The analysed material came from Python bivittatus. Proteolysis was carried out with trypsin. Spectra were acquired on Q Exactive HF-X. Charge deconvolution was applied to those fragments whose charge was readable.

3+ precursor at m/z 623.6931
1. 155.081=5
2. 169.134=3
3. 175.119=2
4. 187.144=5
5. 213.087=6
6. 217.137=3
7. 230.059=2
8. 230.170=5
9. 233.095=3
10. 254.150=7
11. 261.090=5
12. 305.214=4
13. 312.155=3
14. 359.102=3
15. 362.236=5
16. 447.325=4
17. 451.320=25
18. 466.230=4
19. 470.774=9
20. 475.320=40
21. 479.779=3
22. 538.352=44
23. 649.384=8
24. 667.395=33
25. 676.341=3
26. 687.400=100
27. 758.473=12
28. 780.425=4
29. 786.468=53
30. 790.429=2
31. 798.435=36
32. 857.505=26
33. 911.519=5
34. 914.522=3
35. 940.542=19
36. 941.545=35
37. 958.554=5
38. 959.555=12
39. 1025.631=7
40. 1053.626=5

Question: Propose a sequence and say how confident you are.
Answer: [TMTpro]-GLPDVATIMESK[TMTpro]
Confidence: 99%

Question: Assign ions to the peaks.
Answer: 451.320 y1, 538.352 y2, 667.395 y3, 798.435 y4, 911.519 y5, 362.236 b1, 475.320 b2, 687.400 b4, 786.468 b5, 857.505 b6, 958.554 b7, 649.384 y3-18, 780.425 y4-18, 940.542 b7-18, 1053.626 b8-18, 447.325 a2, 758.473 a5, 213.087 int(PD), 233.095 int(ME-28), 261.090 int(ME), 312.155 int(PDV), 305.214 intact tag

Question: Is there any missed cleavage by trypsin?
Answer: No missed cleavages.

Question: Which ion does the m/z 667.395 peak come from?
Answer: Identity of m/z 667.395: y3 - the last 3 residues (ESK), charge 1+.

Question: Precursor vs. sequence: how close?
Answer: 0.0 ppm, based on a calculated m/z of 623.6931.